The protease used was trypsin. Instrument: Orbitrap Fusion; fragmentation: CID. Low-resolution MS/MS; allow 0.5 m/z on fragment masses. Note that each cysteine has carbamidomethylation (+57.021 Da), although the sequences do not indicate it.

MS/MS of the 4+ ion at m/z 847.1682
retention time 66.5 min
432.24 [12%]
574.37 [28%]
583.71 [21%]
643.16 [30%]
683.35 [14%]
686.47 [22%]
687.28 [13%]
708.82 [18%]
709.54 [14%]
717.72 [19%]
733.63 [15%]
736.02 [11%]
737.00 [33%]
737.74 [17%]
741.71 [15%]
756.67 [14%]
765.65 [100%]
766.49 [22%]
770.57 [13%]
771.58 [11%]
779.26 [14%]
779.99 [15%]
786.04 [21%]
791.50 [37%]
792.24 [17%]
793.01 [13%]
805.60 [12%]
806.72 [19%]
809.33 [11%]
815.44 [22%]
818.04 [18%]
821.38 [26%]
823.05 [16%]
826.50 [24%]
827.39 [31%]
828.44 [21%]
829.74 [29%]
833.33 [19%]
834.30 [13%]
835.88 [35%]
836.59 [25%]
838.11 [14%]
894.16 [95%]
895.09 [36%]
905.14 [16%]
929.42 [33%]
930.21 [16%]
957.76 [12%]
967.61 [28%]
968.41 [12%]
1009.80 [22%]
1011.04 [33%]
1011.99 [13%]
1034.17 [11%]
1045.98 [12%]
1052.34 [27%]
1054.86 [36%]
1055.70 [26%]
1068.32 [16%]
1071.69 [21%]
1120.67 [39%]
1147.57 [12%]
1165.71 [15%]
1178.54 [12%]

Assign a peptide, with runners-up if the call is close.
AIEAGADHIDTAISSFAWGTSHPGTESM[Oxidation]VAALR
Estimated confidence: almost certain
Other possibilities: n/a

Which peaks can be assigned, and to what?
{"894.16": "y17²⁺", "791.50": "b16-H2O²⁺", "1054.86": "y20²⁺", "835.88": "b17²⁺", "1011.04": "y19²⁺", "929.42": "b18²⁺", "737.00": "y14²⁺", "643.16": "y12²⁺", "967.61": "y18²⁺", "1165.71": "b12", "683.35": "b14²⁺", "1147.57": "y11", "957.76": "b19²⁺"}